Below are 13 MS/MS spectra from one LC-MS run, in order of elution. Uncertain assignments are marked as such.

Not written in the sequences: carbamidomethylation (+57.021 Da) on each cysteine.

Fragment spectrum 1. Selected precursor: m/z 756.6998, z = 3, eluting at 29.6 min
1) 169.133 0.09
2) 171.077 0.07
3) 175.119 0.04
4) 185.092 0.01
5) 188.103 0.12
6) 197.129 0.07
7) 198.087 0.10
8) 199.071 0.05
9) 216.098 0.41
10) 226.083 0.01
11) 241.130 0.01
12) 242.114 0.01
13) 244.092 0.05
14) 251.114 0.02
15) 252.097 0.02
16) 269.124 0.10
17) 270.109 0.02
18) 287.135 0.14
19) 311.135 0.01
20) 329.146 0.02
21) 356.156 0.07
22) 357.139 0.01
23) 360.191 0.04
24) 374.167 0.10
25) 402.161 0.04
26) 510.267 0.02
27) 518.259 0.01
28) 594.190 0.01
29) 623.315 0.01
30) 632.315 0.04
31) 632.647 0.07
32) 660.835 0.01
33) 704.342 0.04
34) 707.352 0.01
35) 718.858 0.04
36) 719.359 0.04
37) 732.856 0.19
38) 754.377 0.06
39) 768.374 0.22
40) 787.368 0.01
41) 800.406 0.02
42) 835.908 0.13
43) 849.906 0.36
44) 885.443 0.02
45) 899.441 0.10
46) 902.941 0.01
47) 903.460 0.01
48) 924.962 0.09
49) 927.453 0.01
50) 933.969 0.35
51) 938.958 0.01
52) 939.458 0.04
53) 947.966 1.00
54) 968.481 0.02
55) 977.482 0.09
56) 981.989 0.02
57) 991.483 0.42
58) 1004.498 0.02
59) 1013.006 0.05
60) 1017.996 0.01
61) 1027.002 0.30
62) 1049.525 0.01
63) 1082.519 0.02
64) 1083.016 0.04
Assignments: 175.119 is y1, 510.267 is y10^2+, 660.835 is y13^2+, 704.342 is y14^2+, 732.856 is y15^2+, 768.374 is y16^2+, 849.906 is y17^2+, 899.441 is y18^2+, 947.966 is y19^2+, 991.483 is y20^2+, 1027.002 is y21^2+, 216.098 is b2, 287.135 is b3, 374.167 is b4, 938.958 is y19-18^2+, 939.458 is y19-17^2+, 1017.996 is y21-18^2+, 198.087 is b2-18, 199.071 is b2-17, 269.124 is b3-18, 270.109 is b3-17, 356.156 is b4-18, 357.139 is b4-17, 787.368 is b8-17, 188.103 is a2, 169.133 is int PV-28, 185.092 is int SP, 197.129 is int PV, 226.083 is int S[Formyl]AG-18, 244.092 is int S[Formyl]AG, 360.191 is int PVY
Top hit: NTASPVYAGSTAESLRGTS[Formyl]AGSR, probability 25% or NTASPVYAGSTAESLRGTSAGS[Formyl]R, probability 25% or NTASPVYAGSTAES[Formyl]LRGTSAGSR, probability 25% or NTASPVYAGSTAESLRGT[Formyl]SAGSR, probability 15%
Localization is not certain.

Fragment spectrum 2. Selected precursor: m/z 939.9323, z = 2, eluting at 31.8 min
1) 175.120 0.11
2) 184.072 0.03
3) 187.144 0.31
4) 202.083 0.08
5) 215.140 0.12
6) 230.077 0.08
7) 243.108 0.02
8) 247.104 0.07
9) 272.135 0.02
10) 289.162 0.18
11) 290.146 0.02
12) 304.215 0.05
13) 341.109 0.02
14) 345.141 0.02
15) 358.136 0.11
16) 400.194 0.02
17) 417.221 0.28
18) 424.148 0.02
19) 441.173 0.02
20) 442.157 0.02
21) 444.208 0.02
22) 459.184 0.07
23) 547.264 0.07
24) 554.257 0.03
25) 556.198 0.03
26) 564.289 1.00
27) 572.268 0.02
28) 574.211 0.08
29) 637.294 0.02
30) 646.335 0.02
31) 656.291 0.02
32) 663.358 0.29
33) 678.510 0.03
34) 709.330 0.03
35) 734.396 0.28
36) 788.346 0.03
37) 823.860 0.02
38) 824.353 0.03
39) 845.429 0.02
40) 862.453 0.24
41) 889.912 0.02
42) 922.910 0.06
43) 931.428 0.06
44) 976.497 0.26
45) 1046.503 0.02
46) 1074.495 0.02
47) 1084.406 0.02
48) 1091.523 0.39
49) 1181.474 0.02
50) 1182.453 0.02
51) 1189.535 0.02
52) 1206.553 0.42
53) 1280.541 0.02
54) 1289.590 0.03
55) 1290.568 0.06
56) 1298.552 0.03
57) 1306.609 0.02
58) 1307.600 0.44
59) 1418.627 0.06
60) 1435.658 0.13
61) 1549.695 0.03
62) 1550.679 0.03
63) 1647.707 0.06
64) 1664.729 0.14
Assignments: 175.120 is y1, 289.162 is y2, 417.221 is y3, 564.289 is y4, 663.358 is y5, 734.396 is y6, 862.453 is y7, 976.497 is y8, 1091.523 is y9, 1206.553 is y10, 1307.600 is y11, 1435.658 is y12, 1550.679 is y13, 1664.729 is y14, 215.140 is b2, 444.208 is b4, 572.268 is b5, 788.346 is b7, 272.135 is y2-17, 400.194 is y3-17, 547.264 is y4-17, 646.335 is y5-17, 845.429 is y7-17, 1074.495 is y9-17, 1189.535 is y10-17, 1289.590 is y11-18, 1290.568 is y11-17, 1418.627 is y12-17, 709.330 is y12-18^2+, 1647.707 is y14-17, 823.860 is y14-18^2+, 824.353 is y14-17^2+, 554.257 is b5-18, 656.291 is b6-17, 1298.552 is b12-17, 187.144 is a2, 931.428 is precursor-17^2+, 202.083 is int NN[Deamidated]-28, 230.077 is int NN[Deamidated], 243.108 is int NQ, 345.141 is int N[Deamidated]QT, 358.136 is int NN[Deamidated]Q, 459.184 is int NN[Deamidated]QT
Top hit: TLNN[Deamidated]QTDN[Deamidated]NQAVFQNR, probability 55% or TLN[Deamidated]NQTDN[Deamidated]NQAVFQNR, probability 35%
Localization is not certain.

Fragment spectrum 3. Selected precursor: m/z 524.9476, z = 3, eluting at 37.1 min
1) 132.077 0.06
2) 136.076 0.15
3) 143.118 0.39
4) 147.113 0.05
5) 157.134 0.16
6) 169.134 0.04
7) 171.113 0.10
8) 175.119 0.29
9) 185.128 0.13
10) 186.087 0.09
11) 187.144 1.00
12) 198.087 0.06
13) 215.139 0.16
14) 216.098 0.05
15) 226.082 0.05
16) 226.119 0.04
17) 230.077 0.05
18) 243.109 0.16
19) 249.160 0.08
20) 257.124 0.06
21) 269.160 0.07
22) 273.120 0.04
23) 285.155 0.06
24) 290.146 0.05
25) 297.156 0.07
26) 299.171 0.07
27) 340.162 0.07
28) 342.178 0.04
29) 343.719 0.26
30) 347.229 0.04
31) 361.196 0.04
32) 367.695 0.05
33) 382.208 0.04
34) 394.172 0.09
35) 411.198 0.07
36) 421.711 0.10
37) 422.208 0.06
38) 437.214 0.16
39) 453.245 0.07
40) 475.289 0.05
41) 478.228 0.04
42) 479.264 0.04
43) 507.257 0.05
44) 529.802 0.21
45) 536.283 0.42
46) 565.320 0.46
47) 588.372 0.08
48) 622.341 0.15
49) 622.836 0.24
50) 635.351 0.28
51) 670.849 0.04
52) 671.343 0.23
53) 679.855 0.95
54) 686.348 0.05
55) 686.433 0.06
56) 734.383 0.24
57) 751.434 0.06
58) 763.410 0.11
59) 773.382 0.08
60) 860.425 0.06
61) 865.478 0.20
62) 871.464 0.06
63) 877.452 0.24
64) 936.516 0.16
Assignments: 175.119 is y1, 686.433 is y5, 343.719 is y5^2+, 529.802 is y9^2+, 565.320 is y10^2+, 622.836 is y11^2+, 679.855 is y12^2+, 215.139 is b2, 871.464 is y7-17, 670.849 is y12-18^2+, 671.343 is y12-17^2+, 187.144 is a2, 143.118 is int GI-28, 171.113 is int GI, 230.077 is int NN[Deamidated]
Top hit: TLNN[Deamidated]AGISDIRIER, probability 60% or TLN[Deamidated]NAGISDIRIER, probability 40%
Localization is not certain.

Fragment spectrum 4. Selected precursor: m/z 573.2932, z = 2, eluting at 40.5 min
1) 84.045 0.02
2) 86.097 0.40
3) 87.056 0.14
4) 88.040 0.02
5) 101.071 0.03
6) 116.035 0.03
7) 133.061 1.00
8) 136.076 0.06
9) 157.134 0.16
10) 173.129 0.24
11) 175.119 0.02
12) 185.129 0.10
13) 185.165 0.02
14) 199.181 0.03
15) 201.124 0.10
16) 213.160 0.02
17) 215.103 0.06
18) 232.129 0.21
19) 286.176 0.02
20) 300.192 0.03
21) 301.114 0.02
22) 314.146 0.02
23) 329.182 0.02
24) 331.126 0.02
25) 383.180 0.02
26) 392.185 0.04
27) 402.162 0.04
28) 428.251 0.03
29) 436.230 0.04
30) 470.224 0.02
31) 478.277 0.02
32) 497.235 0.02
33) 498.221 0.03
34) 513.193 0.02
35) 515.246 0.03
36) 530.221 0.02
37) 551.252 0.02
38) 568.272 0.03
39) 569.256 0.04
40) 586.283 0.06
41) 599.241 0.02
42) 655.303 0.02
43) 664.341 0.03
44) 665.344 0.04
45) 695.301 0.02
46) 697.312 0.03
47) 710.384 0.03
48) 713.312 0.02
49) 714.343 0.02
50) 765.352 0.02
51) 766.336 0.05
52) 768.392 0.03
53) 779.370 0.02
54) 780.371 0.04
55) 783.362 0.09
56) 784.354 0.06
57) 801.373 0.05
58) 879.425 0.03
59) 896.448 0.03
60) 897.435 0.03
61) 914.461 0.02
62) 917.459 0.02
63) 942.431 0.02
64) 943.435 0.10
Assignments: 133.061 is y1, 232.129 is y2, 185.129 is b2, 286.176 is b3, 515.246 is b5, 586.283 is b6, 714.343 is b7, 801.373 is b8, 914.461 is b9, 116.035 is y1-17, 215.103 is y2-17, 497.235 is b5-18, 498.221 is b5-17, 568.272 is b6-18, 569.256 is b6-17, 697.312 is b7-17, 783.362 is b8-18, 784.354 is b8-17, 896.448 is b9-18, 897.435 is b9-17, 157.134 is a2, 173.129 is int SL-28, 185.165 is int LV-28, 201.124 is int SL, 213.160 is int LV, 300.192 is int SLV, 301.114 is int DNA, 314.146 is int NAQ, 329.182 is int QSL, 331.126 is int TDN, 402.162 is int TDNA, 428.251 is int QSLV, 84.045 is immonium Q-17, 86.097 is immonium L/I, 87.056 is immonium N, 88.040 is immonium D, 101.071 is immonium Q
Top hit: ALTDNAQSLVN, probability 99%

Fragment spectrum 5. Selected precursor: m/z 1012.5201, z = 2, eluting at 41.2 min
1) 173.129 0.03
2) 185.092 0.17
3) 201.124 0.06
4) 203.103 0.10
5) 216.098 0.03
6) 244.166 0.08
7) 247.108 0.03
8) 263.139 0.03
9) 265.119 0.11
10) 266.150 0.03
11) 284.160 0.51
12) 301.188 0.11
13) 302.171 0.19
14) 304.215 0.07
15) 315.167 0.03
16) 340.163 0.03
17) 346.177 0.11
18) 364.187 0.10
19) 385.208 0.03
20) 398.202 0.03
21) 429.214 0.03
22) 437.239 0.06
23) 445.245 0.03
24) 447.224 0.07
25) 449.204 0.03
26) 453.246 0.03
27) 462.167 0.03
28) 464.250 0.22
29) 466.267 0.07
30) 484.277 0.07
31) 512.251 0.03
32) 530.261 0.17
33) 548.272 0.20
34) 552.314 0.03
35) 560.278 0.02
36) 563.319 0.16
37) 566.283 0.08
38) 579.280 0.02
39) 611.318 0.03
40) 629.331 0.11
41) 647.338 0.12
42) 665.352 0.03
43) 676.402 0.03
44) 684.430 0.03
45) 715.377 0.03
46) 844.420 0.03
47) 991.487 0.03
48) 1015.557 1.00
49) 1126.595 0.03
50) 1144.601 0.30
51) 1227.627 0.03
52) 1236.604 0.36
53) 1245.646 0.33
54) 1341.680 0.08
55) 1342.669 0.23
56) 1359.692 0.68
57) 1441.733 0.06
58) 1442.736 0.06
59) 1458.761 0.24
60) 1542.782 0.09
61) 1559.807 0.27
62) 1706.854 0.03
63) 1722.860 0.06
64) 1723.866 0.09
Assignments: 244.166 is y2, 301.188 is y3, 464.250 is y4, 563.319 is y5, 676.402 is y6, 1015.557 is y9, 1144.601 is y10, 1245.646 is y11, 1359.692 is y12, 1458.761 is y13, 1559.807 is y14, 1722.860 is y15, 203.103 is b2, 302.171 is b3, 566.283 is b5, 665.352 is b6, 1723.866 is b15, 1126.595 is y10-18, 1227.627 is y11-18, 1341.680 is y12-18, 1342.669 is y12-17, 1441.733 is y13-17, 185.092 is b2-18, 284.160 is b3-18, 447.224 is b4-18, 548.272 is b5-18, 647.338 is b6-18, 1542.782 is b14-18, 173.129 is int TV-28, 201.124 is int TV, 216.098 is int NT, 247.108 is int YT-18, 263.139 is int VY, 265.119 is int YT, 315.167 is int TVN, 340.163 is int PNQ, 346.177 is int TVY-18, 364.187 is int TVY, 453.246 is int PNQI, 552.314 is int PNQIV, 715.377 is int PNQIVY, 1442.736 is y13-17 13C
Top hit: TTVYTVNTEPNQIVYGPK, probability 99%

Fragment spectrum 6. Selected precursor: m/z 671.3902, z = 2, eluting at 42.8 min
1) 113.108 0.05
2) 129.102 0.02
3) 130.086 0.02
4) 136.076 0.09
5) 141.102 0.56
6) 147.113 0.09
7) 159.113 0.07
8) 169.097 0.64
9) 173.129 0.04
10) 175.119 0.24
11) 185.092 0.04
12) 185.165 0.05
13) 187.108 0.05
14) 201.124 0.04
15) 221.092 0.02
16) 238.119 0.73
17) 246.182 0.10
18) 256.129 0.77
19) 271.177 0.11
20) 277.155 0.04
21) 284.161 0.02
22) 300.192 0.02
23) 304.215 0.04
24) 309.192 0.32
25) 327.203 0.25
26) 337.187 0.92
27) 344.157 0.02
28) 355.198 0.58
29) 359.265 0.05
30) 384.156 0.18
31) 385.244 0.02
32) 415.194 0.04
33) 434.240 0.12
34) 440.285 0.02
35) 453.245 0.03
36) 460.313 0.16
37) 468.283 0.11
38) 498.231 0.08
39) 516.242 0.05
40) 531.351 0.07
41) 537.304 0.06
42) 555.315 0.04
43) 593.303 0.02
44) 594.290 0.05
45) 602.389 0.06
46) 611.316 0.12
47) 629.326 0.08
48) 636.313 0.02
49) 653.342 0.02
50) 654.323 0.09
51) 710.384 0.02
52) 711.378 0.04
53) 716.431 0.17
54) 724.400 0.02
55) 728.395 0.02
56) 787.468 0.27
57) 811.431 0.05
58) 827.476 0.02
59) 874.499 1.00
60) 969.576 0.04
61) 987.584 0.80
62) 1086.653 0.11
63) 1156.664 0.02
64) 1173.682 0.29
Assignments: 147.113 is y1, 246.182 is y2, 359.265 is y3, 460.313 is y4, 531.351 is y5, 602.389 is y6, 716.431 is y7, 787.468 is y8, 874.499 is y9, 987.584 is y10, 1086.653 is y11, 1173.682 is y12, 169.097 is b2, 256.129 is b3, 355.198 is b4, 468.283 is b5, 555.315 is b6, 811.431 is b9, 129.102 is y1-18, 130.086 is y1-17, 969.576 is y10-18, 1156.664 is y12-17, 238.119 is b3-18, 337.187 is b4-18, 537.304 is b6-18, 141.102 is a2, 327.203 is a4, 440.285 is a5, 159.113 is int SV-28, 173.129 is int IS-28, 187.108 is int SV, 201.124 is int IS, 300.192 is int SVI, 344.157 is int SANA, 385.244 is int ATIV
Top hit: [Delta:H(2)C(2)]-AASVISANAATIVK, probability 85%

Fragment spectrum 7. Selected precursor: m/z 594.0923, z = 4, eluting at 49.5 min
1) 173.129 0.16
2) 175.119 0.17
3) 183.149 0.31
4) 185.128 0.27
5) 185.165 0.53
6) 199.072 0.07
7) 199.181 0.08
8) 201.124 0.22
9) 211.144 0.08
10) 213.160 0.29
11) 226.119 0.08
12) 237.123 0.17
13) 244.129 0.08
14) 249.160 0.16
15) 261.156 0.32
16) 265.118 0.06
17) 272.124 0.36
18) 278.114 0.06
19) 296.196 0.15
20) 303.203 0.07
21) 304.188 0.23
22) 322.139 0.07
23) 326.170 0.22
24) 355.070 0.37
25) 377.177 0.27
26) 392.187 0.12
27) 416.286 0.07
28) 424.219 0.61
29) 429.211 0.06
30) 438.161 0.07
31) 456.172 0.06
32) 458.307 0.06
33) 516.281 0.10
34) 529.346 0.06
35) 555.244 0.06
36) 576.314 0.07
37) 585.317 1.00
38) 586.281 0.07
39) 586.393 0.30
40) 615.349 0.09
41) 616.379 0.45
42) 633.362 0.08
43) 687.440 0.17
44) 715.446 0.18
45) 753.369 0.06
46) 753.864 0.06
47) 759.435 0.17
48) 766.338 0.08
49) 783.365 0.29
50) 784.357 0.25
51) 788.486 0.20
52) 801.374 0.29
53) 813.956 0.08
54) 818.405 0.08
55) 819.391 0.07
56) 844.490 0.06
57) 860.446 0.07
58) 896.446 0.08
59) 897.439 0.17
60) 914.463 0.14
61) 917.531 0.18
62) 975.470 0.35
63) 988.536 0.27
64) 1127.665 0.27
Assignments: 303.203 is y3, 416.286 is y4, 586.393 is y6, 687.440 is y7, 788.486 is y8, 917.531 is y9, 1127.665 is y11, 813.956 is y16^2+, 213.160 is b2, 633.362 is b6, 296.196 is b3-18, 516.281 is b5-18, 615.349 is b6-18, 185.165 is a2, 322.139 is int TYG, 429.211 is int GNKE
Top hit: LVTYGVLAGNKEPIETTGLIGVK with an M+1 precursor, probability 99%

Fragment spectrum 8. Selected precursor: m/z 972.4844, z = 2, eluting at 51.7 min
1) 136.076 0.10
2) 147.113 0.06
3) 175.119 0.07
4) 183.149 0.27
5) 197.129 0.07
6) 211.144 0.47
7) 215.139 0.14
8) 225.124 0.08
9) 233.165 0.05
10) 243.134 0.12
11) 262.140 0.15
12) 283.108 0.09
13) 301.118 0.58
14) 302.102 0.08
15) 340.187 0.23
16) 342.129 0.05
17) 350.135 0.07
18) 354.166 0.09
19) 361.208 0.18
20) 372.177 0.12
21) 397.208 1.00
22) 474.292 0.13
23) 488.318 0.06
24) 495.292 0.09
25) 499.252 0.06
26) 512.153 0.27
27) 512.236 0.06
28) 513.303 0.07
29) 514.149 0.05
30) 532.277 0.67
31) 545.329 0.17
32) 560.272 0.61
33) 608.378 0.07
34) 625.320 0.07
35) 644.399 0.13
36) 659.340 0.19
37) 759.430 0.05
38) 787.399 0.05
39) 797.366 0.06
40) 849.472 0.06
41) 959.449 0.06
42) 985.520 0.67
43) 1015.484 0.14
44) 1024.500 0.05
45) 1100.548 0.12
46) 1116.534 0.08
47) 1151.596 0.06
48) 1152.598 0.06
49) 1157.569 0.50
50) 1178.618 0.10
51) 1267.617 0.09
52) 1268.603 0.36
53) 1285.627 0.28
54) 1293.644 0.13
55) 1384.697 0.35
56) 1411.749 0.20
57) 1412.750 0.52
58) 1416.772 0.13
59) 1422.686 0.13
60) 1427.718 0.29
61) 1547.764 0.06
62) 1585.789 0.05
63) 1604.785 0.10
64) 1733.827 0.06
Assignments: 147.113 is y1, 262.140 is y2, 361.208 is y3, 474.292 is y4, 545.329 is y5, 644.399 is y6, 759.430 is y7, 985.520 is y9, 1100.548 is y10, 1157.569 is y11, 1285.627 is y12, 1384.697 is y13, 1547.764 is y14, 1604.785 is y15, 1733.827 is y16, 211.144 is b2, 340.187 is b3, 397.208 is b4, 560.272 is b5, 659.340 is b6, 787.399 is b7, 959.449 is b9, 1267.617 is y12-18, 1268.603 is y12-17, 183.149 is a2, 532.277 is a5, 342.129 is int DPE, 350.135 is int EGY, 512.236 is int PEDVA, 625.320 is int PEDVAI, 136.076 is immonium Y
Top hit: [Delta:H(2)C(2)]-LAEGYVQGDPEDVAIVDK, probability 85%

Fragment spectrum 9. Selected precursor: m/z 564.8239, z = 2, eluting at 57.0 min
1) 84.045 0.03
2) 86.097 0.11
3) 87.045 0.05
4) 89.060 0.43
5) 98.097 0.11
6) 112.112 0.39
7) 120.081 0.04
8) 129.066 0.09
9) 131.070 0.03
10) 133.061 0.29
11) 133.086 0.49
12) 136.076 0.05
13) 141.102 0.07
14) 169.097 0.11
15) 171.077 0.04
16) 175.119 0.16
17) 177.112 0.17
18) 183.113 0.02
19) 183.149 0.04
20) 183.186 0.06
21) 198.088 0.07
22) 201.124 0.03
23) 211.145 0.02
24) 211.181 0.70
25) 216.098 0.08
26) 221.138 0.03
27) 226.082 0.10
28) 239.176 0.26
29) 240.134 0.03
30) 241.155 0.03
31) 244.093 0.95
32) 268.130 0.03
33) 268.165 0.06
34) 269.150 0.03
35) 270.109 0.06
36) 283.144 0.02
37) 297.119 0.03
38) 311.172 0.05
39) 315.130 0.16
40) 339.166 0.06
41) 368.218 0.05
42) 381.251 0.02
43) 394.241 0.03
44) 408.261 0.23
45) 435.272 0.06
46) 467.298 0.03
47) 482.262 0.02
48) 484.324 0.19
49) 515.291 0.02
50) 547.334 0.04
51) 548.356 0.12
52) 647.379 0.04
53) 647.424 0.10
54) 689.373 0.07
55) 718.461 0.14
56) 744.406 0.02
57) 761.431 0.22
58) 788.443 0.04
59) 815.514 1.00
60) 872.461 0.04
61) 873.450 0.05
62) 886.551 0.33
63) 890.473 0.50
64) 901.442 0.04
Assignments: 175.119 is y1, 484.324 is y4, 761.431 is y6, 890.473 is y7, 239.176 is b2, 368.218 is b3, 482.262 is b4, 467.298 is y4-17, 744.406 is y6-17, 872.461 is y7-18, 873.450 is y7-17, 98.097 is a1, 211.181 is a2, 84.045 is immonium E-18, 86.097 is immonium L/I, 136.076 is immonium Y
Top hit: [Delta:H(2)C(2)]-VLENYPLVR, probability 70%

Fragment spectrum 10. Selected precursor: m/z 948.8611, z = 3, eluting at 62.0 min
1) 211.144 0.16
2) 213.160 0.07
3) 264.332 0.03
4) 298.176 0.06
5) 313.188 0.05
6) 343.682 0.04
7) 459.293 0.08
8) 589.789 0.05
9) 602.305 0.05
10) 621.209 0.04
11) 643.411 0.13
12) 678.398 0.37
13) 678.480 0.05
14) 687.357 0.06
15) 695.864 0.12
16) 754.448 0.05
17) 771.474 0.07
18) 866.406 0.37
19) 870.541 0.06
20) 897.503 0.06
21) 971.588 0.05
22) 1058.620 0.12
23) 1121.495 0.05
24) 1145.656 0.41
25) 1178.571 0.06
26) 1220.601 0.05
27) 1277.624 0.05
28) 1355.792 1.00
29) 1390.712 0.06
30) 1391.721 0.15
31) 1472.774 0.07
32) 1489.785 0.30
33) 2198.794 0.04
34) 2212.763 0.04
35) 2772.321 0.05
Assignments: 459.293 is y4, 643.411 is y6, 771.474 is y7, 870.541 is y8, 971.588 is y9, 1058.620 is y10, 1145.656 is y11, 1355.792 is y13, 678.398 is y13^2+, 213.160 is b2, 1220.601 is b11, 1390.712 is b13, 695.864 is b13^2+, 1489.785 is b14, 754.448 is y7-17, 602.305 is b11-17^2+, 687.357 is b13-17^2+, 1472.774 is b14-17, 211.144 is int PI, 298.176 is int PIS, 313.188 is int QAI
Top hit: VLN[Deamidated]GLKETYNSLGVPISSTVQAIQAIK, probability 70% or VLNGLKETYN[Deamidated]SLGVPISSTVQAIQAIK, probability 15%
Localization is not certain.

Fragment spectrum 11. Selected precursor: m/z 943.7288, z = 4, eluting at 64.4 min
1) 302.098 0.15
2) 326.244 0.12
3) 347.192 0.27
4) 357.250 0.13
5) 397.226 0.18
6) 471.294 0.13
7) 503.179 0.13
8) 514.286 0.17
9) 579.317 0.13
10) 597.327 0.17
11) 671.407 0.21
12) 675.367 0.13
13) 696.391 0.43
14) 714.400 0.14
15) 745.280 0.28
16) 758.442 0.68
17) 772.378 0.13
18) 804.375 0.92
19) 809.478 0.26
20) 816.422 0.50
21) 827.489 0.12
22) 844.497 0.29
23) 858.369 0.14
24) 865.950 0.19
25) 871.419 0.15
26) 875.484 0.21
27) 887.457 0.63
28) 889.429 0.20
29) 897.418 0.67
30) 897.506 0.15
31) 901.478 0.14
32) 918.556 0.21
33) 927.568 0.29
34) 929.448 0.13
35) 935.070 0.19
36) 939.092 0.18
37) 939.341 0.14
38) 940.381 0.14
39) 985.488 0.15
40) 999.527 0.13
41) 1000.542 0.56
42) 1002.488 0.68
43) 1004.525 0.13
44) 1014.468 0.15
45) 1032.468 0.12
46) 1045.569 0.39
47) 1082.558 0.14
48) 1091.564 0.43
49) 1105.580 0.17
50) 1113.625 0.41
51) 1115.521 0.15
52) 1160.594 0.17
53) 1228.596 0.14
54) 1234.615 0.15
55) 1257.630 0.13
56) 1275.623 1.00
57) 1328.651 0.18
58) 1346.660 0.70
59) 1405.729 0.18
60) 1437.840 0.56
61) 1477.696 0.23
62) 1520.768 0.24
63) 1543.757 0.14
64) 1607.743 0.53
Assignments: 357.250 is y3, 471.294 is y4, 671.407 is y6, 758.442 is y7, 1045.569 is y9, 1160.594 is y10, 1275.623 is y11, 1346.660 is y12, 1477.696 is y13, 326.244 is b3, 1437.840 is b13, 897.506 is b16^2+, 1091.564 is b20^2+, 514.286 is y9-18^2+, 1328.651 is y12-18, 1543.757 is y28-17^2+, 1082.558 is b20-18^2+, 302.098 is int DGE
Top hit: VLLSQQGDLLTRLPQMSDGEIMAN[Deamidated]DTWSSLNLPK, probability 90%

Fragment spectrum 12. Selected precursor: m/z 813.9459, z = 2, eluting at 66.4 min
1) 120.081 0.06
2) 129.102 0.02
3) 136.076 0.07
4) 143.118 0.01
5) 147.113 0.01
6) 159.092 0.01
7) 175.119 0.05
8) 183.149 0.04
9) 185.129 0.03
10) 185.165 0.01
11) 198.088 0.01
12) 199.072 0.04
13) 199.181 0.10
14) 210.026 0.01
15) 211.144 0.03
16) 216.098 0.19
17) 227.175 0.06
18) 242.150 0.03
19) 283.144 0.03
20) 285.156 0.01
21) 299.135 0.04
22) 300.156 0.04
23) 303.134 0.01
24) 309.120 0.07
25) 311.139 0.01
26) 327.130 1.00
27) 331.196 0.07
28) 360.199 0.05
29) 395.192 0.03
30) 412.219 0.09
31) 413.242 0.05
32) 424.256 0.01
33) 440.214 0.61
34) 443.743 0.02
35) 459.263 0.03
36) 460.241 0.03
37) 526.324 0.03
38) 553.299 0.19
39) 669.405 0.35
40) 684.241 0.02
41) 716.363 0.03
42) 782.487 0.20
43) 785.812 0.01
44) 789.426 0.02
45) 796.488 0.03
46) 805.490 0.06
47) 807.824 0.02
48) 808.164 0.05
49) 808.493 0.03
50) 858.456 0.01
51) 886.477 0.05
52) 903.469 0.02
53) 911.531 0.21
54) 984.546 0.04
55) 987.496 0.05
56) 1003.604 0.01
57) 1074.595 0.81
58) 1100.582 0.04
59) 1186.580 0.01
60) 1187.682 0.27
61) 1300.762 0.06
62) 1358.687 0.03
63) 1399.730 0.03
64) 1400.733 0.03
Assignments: 175.119 is y1, 360.199 is y3, 459.263 is y4, 669.405 is y6, 782.487 is y7, 911.531 is y8, 1074.595 is y9, 1187.682 is y10, 1300.762 is y11, 199.072 is b2, 327.130 is b3, 440.214 is b4, 553.299 is b5, 716.363 is b6, 309.120 is b3-18, 299.135 is a3, 412.219 is a4, 183.149 is int LP-28, 199.181 is int LI-28, 211.144 is int LP, 227.175 is int LI, 242.150 is int QL, 285.156 is int VNA, 424.256 is int PLVN, 136.076 is immonium Y
Top hit: [Delta:H(2)C(2)]-DGQLIYELPLVNAR, probability 90%

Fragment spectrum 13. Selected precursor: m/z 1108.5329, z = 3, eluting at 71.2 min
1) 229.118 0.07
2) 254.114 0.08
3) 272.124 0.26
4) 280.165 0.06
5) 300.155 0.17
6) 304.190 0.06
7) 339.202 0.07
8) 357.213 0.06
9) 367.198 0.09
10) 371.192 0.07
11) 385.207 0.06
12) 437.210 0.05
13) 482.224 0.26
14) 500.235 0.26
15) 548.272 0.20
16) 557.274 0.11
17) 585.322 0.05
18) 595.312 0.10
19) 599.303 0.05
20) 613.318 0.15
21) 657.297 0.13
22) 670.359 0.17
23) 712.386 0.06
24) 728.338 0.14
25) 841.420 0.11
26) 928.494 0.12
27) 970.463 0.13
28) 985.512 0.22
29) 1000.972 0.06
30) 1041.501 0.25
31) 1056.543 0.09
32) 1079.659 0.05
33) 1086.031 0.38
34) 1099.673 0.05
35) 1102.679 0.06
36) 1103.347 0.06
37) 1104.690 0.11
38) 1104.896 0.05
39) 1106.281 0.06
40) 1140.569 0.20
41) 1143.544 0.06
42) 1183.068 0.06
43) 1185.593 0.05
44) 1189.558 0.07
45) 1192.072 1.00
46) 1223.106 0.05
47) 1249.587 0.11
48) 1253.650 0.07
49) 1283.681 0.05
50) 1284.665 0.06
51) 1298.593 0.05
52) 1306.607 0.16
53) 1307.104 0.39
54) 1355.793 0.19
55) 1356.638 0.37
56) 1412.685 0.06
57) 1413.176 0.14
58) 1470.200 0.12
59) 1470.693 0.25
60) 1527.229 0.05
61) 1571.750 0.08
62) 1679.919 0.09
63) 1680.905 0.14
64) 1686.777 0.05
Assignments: 437.210 is y3, 657.297 is y5, 728.338 is y6, 841.420 is y7, 970.463 is y8, 1041.501 is y9, 1140.569 is y10, 1253.650 is y11, 1571.750 is y14, 1686.777 is y15, 1000.972 is y18^2+, 1086.031 is y20^2+, 1143.544 is y21^2+, 1192.072 is y22^2+, 1249.587 is y23^2+, 1306.607 is y24^2+, 1412.685 is y26^2+, 1470.200 is y27^2+, 272.124 is b3, 385.207 is b4, 500.235 is b5, 613.318 is b6, 712.386 is b7, 1183.068 is y22-18^2+, 254.114 is b3-18, 367.198 is b4-18, 482.224 is b5-18, 595.312 is b6-18, 357.213 is a4, 585.322 is a6, 229.118 is int LD, 300.155 is int ALD, 371.192 is int AALD, 1307.104 is y24^2+ 13C, 1413.176 is y26^2+ 13C, 1470.693 is y27^2+ 13C
Top hit: EAALDIVNDPN[Deamidated]GITRGDCSAIVAEIAGYFDR, probability 99%

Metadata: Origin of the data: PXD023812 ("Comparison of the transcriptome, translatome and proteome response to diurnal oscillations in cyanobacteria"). The origin of the sample is Synechocystis sp. PCC 6803 substr. GT-I. Experimental condition: strain: PCC 6803 substrain GT-I; material: cells; medium: BG-11; setting: turbidostat photobioreactor, artificial day-night light regime, 7% CO2. Protease: trypsin. These are HCD spectra acquired on Q Exactive HF.